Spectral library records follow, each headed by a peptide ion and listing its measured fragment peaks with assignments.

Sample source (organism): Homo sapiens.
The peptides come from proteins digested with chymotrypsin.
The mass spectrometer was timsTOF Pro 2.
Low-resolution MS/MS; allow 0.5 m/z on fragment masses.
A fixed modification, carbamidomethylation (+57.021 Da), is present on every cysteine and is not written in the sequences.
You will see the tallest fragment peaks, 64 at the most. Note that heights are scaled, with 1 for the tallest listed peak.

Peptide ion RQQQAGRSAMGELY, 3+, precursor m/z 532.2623
225.1: 0.044 / 295.2: 0.064 "y2" / 296.2: 0.023 / 389.6: 0.029 / 456.8: 0.028 /
457.3: 0.022 / 459.0: 0.025 / 468.6: 0.028 / 483.8: 0.040 / 487.8: 0.020 /
491.8: 0.023 / 504.2: 0.029 / 522.8: 0.023 / 525.9: 0.026 / 527.0: 0.025 /
527.6: 0.027 / 541.3: 0.040 "b4" / 543.8: 0.028 / 544.3: 0.025 / 544.8: 0.030 /
549.3: 0.031 / 557.8: 0.077 / 558.3: 0.053 / 558.8: 0.037 / 562.8: 0.020 /
572.3: 0.021 / 585.8: 0.020 / 586.3: 0.208 "b11^2" / 586.3: 0.020 / 586.8: 0.122 /
615.6: 0.023 / 619.1: 0.020 / 621.3: 0.031 / 622.8: 0.020 / 636.8: 0.020 /
636.8: 0.121 / 637.3: 0.025 / 637.8: 0.044 / 638.8: 0.023 / 640.8: 0.030 /
642.3: 0.034 / 642.8: 0.023 / 649.4: 0.032 / 650.8: 1.000 "b12^2" / 651.3: 0.929 /
651.8: 0.331 / 652.3: 0.047 / 665.9: 0.020 / 666.3: 0.149 / 674.9: 0.026 /
675.3: 0.023 / 675.4: 0.035 / 684.4: 0.063 / 686.4: 0.029 / 693.4: 0.157 /
693.9: 0.234 / 694.4: 0.095 / 698.9: 0.028 / 707.4: 0.943 "b13^2" / 707.9: 0.914 /
708.4: 0.285 / 708.9: 0.069 / 713.4: 0.022 / 714.9: 0.023
ID confidence: 99%

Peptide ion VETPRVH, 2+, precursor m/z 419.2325
201.2: 0.044 "a2" / 229.2: 0.055 "b2" / 246.2: 0.036 / 254.7: 0.056 / 255.2: 0.028 "y2" /
293.2: 0.018 / 305.2: 0.047 / 305.7: 0.036 / 319.2: 0.019 / 330.2: 0.026 "b3" /
351.7: 0.065 / 358.2: 0.021 / 360.7: 0.076 / 361.2: 0.060 / 371.3: 0.038 /
373.3: 0.020 / 387.7: 0.027 / 410.3: 0.100 "p-H2O^2" / 410.7: 0.065 / 411.3: 0.027 /
426.3: 0.033 / 428.3: 0.032 / 472.3: 0.089 / 491.3: 0.082 "y4-NH3" / 492.3: 0.020 "y4-NH3 isotope" /
508.3: 0.839 "y4" / 508.4: 0.027 / 508.9: 0.021 / 509.3: 0.225 / 510.3: 0.021 /
510.3: 0.023 / 527.3: 0.036 / 547.3: 0.026 / 548.3: 0.020 / 555.4: 0.032 /
565.3: 0.020 / 565.3: 0.173 "b5-H2O" / 566.3: 0.051 / 583.3: 0.064 "b5" / 591.4: 0.025 "y5-H2O" /
592.3: 0.061 "y5-NH3" / 593.3: 0.020 "y5-NH3 isotope" / 601.4: 0.075 / 601.4: 0.021 / 602.3: 0.035 /
609.4: 1.000 "y5" / 610.4: 0.430 "y5 isotope" / 611.4: 0.092 / 654.4: 0.040 / 655.4: 0.061 /
666.3: 0.151 / 667.3: 0.020 / 682.4: 0.049 "b6" / 703.4: 0.029 / 704.4: 0.023 /
720.4: 0.223 "y6-H2O" / 721.4: 0.125 / 736.3: 0.027 / 737.3: 0.090 / 738.4: 0.797 "y6" /
739.4: 0.407 "y6 isotope" / 740.4: 0.057 / 740.4: 0.025 / 748.4: 0.025
ID confidence: 99%

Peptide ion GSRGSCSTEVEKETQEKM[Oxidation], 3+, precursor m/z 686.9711
213.2: 0.072 / 294.2: 0.110 "y2" / 333.2: 0.126 / 365.2: 0.079 / 371.2: 0.111 /
440.2: 0.068 / 452.7: 0.103 "b9-H2O^2" / 455.3: 0.158 "y7^2" / 512.6: 0.076 / 519.8: 0.071 "y8^2" /
532.7: 0.072 / 551.3: 0.069 "y4" / 559.2: 0.065 / 560.7: 0.120 / 576.3: 0.116 /
590.7: 0.076 / 597.3: 0.085 / 601.2: 0.073 / 605.3: 0.178 "b6" / 614.0: 0.076 /
617.8: 0.098 / 625.3: 0.080 / 632.3: 0.133 "b17^3" / 638.3: 0.072 / 639.2: 0.068 /
650.6: 0.071 / 651.2: 0.074 / 660.0: 0.246 / 665.7: 1.000 / 666.0: 0.586 /
666.3: 0.509 / 666.4: 0.084 / 669.3: 0.148 / 677.3: 0.084 / 677.3: 0.085 /
681.0: 0.130 / 681.3: 0.288 "p-H2O^3" / 681.6: 0.152 / 681.7: 0.066 / 682.0: 0.243 /
682.3: 0.113 / 689.0: 0.116 / 690.3: 0.069 / 704.3: 0.100 "b13^2" / 704.8: 0.148 /
754.4: 0.073 / 755.3: 0.108 / 763.3: 0.088 "y6-H2O" / 775.3: 0.194 "b8-H2O" / 781.3: 0.184 "y6" /
819.0: 0.068 "b15^2" / 819.9: 0.108 / 870.4: 0.094 / 883.4: 0.211 "b16^2" / 884.4: 0.080 /
909.4: 0.064 / 909.4: 0.234 "y7" / 922.4: 0.180 "b9" / 947.4: 0.175 / 947.9: 0.348 "b17^2" /
948.4: 0.257 / 974.5: 0.065 / 1167.5: 0.092 / 1367.6: 0.075 "y11"
ID confidence: 99%

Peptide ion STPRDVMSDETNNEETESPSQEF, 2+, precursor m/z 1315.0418
414.2: 0.142 "a4" / 415.2: 0.195 / 442.3: 0.166 "b4" / 512.2: 0.152 / 529.3: 0.112 "a5" /
589.3: 0.110 "y5-H2O" / 590.3: 0.209 "y5-NH3" / 607.3: 1.000 "y5" / 608.3: 0.305 "y5 isotope" / 640.3: 0.185 /
640.3: 0.265 / 656.4: 0.254 "b6" / 694.3: 0.562 "y6" / 695.3: 0.136 "y6 isotope" / 725.3: 0.174 /
787.4: 0.163 "b7" / 788.4: 0.468 / 874.4: 0.152 "b8" / 924.4: 0.150 "y8" / 992.8: 0.235 /
994.9: 0.110 / 998.1: 0.168 / 1012.5: 0.128 / 1060.8: 0.198 / 1070.5: 0.147 /
1071.5: 0.118 / 1085.9: 0.123 / 1091.4: 0.187 / 1091.5: 0.222 / 1101.4: 0.139 "b10-NH3" /
1104.9: 0.185 / 1108.4: 0.104 / 1114.5: 0.139 / 1118.5: 0.110 "b10" / 1119.5: 0.385 /
1139.0: 0.120 / 1152.7: 0.150 / 1153.4: 0.123 / 1159.0: 0.094 / 1220.5: 0.174 /
1221.0: 0.238 "y21^2" / 1222.0: 0.176 / 1222.0: 0.099 / 1222.5: 0.120 / 1225.0: 0.107 /
1233.0: 0.278 / 1233.7: 0.147 / 1234.0: 0.126 / 1234.5: 0.166 / 1253.5: 0.131 /
1293.9: 0.230 / 1294.4: 0.136 / 1297.4: 0.104 / 1297.5: 0.182 / 1303.4: 0.185 /
1306.0: 0.257 "p-H2O^2" / 1306.5: 0.275 / 1307.0: 0.152 / 1307.0: 0.102 / 1307.5: 0.326 /
1308.0: 0.110 / 1317.5: 0.468 / 1319.4: 0.128 / 1436.4: 0.182
ID confidence: 99%

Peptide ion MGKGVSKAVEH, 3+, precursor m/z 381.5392
267.1: 0.204 "y2-H2O" / 285.2: 0.218 "y2" / 286.2: 0.084 / 292.2: 0.076 "y5^2" / 313.2: 0.075 /
314.3: 0.109 / 335.7: 0.070 / 336.2: 0.073 / 342.2: 0.090 / 354.2: 0.086 /
356.2: 0.096 "b4-H2O" / 365.6: 0.177 / 365.9: 0.057 / 374.2: 0.146 "b4" / 376.2: 0.069 /
384.2: 0.373 "y3" / 401.3: 0.065 / 411.3: 0.090 / 413.8: 0.273 "y8^2" / 414.3: 0.071 /
414.8: 0.052 / 425.3: 0.130 / 428.3: 0.067 / 429.3: 0.066 / 437.2: 0.056 "y4-H2O" /
443.3: 0.152 / 454.3: 0.057 / 455.3: 0.793 "y4" / 456.3: 0.237 "y4 isotope" / 469.3: 0.103 /
473.3: 0.162 "b5" / 477.8: 0.151 "y9^2" / 478.3: 0.155 / 480.3: 0.063 / 480.8: 0.054 /
497.3: 0.070 / 497.8: 0.094 / 500.3: 0.065 / 506.3: 1.000 "y10^2" / 506.8: 0.585 /
511.3: 0.083 / 515.3: 0.134 / 516.3: 0.077 / 542.4: 0.133 / 557.4: 0.229 /
558.4: 0.105 / 583.3: 0.238 "y5" / 584.3: 0.060 "y5 isotope" / 610.4: 0.068 / 628.4: 0.133 /
652.4: 0.088 / 670.4: 0.522 "y6" / 671.4: 0.378 / 672.4: 0.065 / 727.5: 0.160 /
728.5: 0.063 / 769.4: 0.081 "y7" / 799.5: 0.079 / 808.4: 0.102 / 826.4: 0.406 "y8" /
827.4: 0.189 "y8 isotope" / 828.5: 0.074 / 856.5: 0.229 / 857.5: 0.119
ID confidence: 99%